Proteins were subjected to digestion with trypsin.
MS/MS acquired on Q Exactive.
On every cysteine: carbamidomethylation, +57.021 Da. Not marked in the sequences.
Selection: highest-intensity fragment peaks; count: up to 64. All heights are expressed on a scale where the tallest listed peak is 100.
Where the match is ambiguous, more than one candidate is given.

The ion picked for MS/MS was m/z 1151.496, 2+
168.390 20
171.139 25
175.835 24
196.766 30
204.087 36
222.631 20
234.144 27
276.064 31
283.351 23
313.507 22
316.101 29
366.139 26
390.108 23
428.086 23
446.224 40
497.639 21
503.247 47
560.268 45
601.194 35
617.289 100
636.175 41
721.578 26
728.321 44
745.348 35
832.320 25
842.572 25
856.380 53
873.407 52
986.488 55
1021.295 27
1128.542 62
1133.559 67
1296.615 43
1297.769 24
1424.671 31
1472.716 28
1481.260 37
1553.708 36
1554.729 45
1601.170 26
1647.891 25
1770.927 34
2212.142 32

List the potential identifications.
#1 IDCDNMEQYFIQQGGGPDSK | 0.99

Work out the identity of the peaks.
y2: 234.144
internal-DC: 276.064
internal-CDN: 390.108
y4: 446.224
y5: 503.247
y6: 560.268
b5-17: 601.194
y7: 617.289
y8-17: 728.321
y8: 745.348
y9-17: 856.380
y9: 873.407
y10: 986.488
y11: 1133.559
y12: 1296.615
y13: 1424.671
y14: 1553.708

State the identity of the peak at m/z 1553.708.
m/z 1553.708 is identified as y14, representing the last 14 residues (EQYFIQQGGGPDSK), charge 1+.

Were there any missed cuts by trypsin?
None present.